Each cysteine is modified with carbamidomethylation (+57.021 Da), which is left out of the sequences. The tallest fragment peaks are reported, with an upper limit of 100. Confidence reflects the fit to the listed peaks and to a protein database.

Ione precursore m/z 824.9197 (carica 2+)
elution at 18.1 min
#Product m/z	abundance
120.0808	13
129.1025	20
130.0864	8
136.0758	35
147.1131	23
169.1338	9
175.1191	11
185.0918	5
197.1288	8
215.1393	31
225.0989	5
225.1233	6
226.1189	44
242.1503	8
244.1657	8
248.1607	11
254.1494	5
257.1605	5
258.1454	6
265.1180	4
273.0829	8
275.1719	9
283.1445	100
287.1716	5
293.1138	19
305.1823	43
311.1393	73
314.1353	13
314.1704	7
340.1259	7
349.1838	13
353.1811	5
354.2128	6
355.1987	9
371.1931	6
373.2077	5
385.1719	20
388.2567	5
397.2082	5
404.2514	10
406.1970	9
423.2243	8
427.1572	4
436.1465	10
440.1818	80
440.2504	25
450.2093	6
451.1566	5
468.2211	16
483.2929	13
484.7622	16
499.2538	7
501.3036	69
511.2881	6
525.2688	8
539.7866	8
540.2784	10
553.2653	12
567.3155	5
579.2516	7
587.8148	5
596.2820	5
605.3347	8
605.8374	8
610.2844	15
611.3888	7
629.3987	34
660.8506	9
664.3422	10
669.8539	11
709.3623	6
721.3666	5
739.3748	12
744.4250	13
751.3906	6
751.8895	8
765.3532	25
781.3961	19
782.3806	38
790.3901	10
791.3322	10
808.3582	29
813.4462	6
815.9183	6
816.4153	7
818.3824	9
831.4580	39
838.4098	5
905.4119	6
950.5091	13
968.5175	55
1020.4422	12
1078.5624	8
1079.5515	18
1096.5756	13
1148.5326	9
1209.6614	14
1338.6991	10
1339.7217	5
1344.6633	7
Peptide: FYELQHSDKPVGTK
P(correct): 0.99
Lower-ranked matches: -
Theoretical neutral mass: 1647.8257 Da
Precursor error: -0.5 ppm
Share of listed intensity explained: 70%
From protein: Ubiquitin carboxyl-terminal hydrolase 7 (USP7, Q93009)
Protein positions: 264-277
Organism: Homo sapiens
Observed mass: 1647.825 Da
Ions assigned: 120.08 is Imm-F, 129.10 is y1-H2O, 130.09 is y1-NH3, 136.08 is Imm-Y, 147.11 is y1, 169.13 is int(PV-CO), 197.13 is int(PV), 225.10 is int(HS), 242.15 is int(LQ), 248.16 is y2, 254.15 is int(PVG), 258.15 is int(VGT), 265.12 is int(YE-CO), 283.14 is a2, 287.17 is y3-H2O, 293.11 is int(YE), 305.18 is y3, 311.14 is b2, 340.13 is int(HSD), 353.18 is int(ELQ-H2O), 355.20 is int(PVGT), 371.19 is int(ELQ), 404.25 is y4, 406.20 is int(YEL), 440.18 is b3, 440.25 is int(DKPV), 468.22 is int(HSDK), 483.29 is y5-H2O, 484.76 is y9++, 501.30 is y5, 525.27 is a4, 539.79 is y10-H2O++, 540.28 is y10-NH3++, 553.27 is b4, 605.33 is y11++, 605.84 is y11++ 13C, 611.39 is y6-H2O, 629.40 is y6, 660.85 is y12-H2O++, 669.85 is y12++, 744.43 is y7, 751.39 is y13++, 751.89 is y13++ 13C, 790.39 is a6, 813.45 is y8-H2O, 815.92 is precursor-H2O++, 816.42 is precursor-NH3++, 818.38 is b6, 831.46 is y8, 905.41 is b7, 950.51 is y9-H2O, 968.52 is y9, 1020.44 is b8, 1078.56 is y10-H2O, 1079.55 is y10-NH3, 1096.58 is y10, 1148.53 is b9, 1209.66 is y11, 1338.70 is y12, 1344.66 is b11

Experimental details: The sample was sourced from Homo sapiens. Conditions of this sample: clinical group: histologically normal; time: adult; material: monocytes; extract: basic reversed-phase peptide fractionation; method: basic reversed-phase fractionation, LTQ Orbitrap Elite; fraction: 09. Fragmented using HCD.